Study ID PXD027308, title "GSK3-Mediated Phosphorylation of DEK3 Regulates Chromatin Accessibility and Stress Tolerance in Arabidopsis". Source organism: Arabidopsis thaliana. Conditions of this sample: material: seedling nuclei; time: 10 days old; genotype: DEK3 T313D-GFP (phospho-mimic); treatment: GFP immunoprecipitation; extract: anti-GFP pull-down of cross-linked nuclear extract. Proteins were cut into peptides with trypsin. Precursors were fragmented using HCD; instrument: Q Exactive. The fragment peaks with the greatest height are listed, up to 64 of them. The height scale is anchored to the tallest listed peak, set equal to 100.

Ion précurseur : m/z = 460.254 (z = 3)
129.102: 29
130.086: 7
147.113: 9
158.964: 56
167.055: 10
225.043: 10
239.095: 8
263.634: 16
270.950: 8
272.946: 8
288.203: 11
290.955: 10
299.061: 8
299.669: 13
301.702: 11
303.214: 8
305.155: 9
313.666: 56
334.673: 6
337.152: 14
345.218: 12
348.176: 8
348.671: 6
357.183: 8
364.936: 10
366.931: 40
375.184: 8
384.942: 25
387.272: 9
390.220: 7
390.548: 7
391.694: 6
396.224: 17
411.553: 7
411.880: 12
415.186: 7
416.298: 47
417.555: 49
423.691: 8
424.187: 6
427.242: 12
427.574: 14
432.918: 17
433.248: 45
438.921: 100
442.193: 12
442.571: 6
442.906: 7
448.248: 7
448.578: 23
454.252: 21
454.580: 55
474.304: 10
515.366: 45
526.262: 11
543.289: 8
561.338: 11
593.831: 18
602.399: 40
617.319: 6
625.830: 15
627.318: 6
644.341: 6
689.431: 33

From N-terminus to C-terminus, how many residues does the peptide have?
11 residues.

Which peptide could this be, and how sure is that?
KREEM[Oxidation]SSVLRK, probability 99%

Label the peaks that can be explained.
129.102 y1-18; 130.086 y1-17; 147.113 y1; 263.634 b4-17^2; 301.702 y5^2; 303.214 y2; 337.152 b5-17^2; 345.218 y6^2; 416.298 y3; 417.555 y10^3; 423.691 b7-18^2; 424.187 b7-17^2; 438.921 precursor-64^3; 454.252 precursor-18^3; 454.580 precursor-17^3; 515.366 y4; 526.262 b4-17; 543.289 b4; 593.831 y10-64^2; 602.399 y5; 617.319 y10-17^2; 625.830 y10^2; 689.431 y6